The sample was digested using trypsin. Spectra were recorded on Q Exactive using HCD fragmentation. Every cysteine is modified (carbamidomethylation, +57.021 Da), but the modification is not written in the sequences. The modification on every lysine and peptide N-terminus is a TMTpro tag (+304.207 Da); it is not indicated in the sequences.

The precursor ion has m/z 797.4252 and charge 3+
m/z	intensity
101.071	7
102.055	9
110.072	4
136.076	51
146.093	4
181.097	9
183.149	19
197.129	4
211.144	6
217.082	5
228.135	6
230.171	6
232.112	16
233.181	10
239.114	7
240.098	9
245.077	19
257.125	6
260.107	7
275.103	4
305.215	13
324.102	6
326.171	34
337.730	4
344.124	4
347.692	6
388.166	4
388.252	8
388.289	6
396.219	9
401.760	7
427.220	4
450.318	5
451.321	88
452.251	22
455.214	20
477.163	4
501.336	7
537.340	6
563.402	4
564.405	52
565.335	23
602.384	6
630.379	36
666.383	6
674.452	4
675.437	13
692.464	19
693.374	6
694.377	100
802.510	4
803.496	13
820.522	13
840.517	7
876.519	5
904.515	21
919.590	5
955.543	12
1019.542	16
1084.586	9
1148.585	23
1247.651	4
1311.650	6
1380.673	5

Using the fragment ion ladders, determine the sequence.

Neutral precursor mass: 2389.254 Da, from m/z 797.4252 at charge 3+.

y series, reading in from the C-terminus, initial value water plus a proton (19.018):
y1 451.321: +432.303 = K(+304.21)
y2 564.405: +113.084 = L/I
y3 692.464: +128.059 = Q
y4 820.522: +128.058 = Q
y5 919.590: +99.068 = V
Beyond the last y ion, up to the whole peptide (MH+): 1470.67 = residues not identified by this step

b series | from N-terminus | start H+ (1.007):
b1 452.251: +451.244 = M(+15.99) with the terminal +304.21
b2 565.335: +113.084 = L/I
b3 694.377: +129.042 = E
b5 904.515: +210.138 = a mass that would fit L/I + P
b6 1019.542: +115.027 = D
b7 1148.585: +129.043 = E
b8 1311.650: +163.065 = Y

From b 1311.650, y 919.590 and the neutral mass: 160.03 = C(+57.02)

Reading, N- to C-terminus: M(+15.99)LE[210.138 Da]DEYCVQQLK (unresolved stretches are given as masses). Read L as L or I.

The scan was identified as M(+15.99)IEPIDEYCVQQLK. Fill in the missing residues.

210.138 = PI (calculated 210.137)
The peptide's calculated mass is 2389.252 Da.

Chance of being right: 99%
Peak assignments:
b3	694.38
y1	451.32
y2	564.41
imm(Y)	136.08
b3-64	630.38
internal PID	326.17
b2	565.34
b7	1148.59
b1	452.25
b5	904.52
internal EPID	455.21
internal PI-28	183.15
internal DE	245.08
y3	692.46
b6	1019.54
internal CV-28	232.11
y4-17	803.50
y4	820.52
y3-17	675.44
tag ion	305.22
b6-64	955.54
b7-64	1084.59
imm(E)	102.06
b5-64	840.52
b2-64	501.34
imm(Q)	101.07
internal CV	260.11
a3	666.38
internal QQ	257.13
internal YC	324.10
internal PI	211.14
a2	537.34
internal VQ	228.14
b8	1311.65
y5	919.59
internal DE-28	217.08
a5	876.52
internal CVQ	388.17
y4-18	802.51
y3-18	674.45
b8-64	1247.65